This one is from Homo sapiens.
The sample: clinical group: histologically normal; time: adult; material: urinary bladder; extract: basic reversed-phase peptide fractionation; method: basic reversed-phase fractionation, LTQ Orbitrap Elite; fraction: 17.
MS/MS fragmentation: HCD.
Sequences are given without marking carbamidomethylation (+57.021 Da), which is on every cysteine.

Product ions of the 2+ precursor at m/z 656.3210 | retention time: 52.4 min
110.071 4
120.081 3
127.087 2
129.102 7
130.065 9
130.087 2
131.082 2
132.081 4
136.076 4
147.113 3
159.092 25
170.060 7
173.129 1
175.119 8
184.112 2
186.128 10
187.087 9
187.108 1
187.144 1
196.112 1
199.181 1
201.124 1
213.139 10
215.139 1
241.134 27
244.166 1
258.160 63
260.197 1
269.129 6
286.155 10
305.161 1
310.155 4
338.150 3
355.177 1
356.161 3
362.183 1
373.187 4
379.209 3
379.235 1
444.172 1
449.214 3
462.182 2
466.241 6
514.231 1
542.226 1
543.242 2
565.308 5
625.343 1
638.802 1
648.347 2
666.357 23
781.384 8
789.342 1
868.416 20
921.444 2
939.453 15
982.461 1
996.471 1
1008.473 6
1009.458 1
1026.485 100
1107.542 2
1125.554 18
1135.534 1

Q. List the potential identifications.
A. WVSASDTVSGFR (firm, 99%)

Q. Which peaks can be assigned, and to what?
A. y10 at 1026.485; a2 at 258.160; imm. W at 159.092; y6 at 666.357; y8 at 868.416; y11 at 1125.554; y9 at 939.453; b2 at 286.155; y7 at 781.384; y1 at 175.119; y4 at 466.241; y10-H2O at 1008.473; y5 at 565.308; b3 at 373.187; y4-NH3 at 449.214; y3 at 379.209; imm. F at 120.081; y11-H2O at 1107.542; y9-H2O at 921.444; y6-H2O at 648.347; b3-H2O at 355.177; y3-NH3 at 362.183; internal TV-CO at 173.129; y10-NH3 at 1009.458; internal TV at 201.124; internal VS at 187.108; y2-NH3 at 305.161

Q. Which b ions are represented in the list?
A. b2 and b3.

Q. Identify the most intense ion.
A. Identity of m/z 1026.485: y10 - the last 10 residues (SASDTVSGFR), charge 1+.

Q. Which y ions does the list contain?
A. y1, y3, y4, y5, y6, y7, y8, y9, y10 and y11.

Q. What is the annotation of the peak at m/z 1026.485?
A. What appears at m/z 1026.485 is y10, namely the last 10 residues (SASDTVSGFR), charge 1+.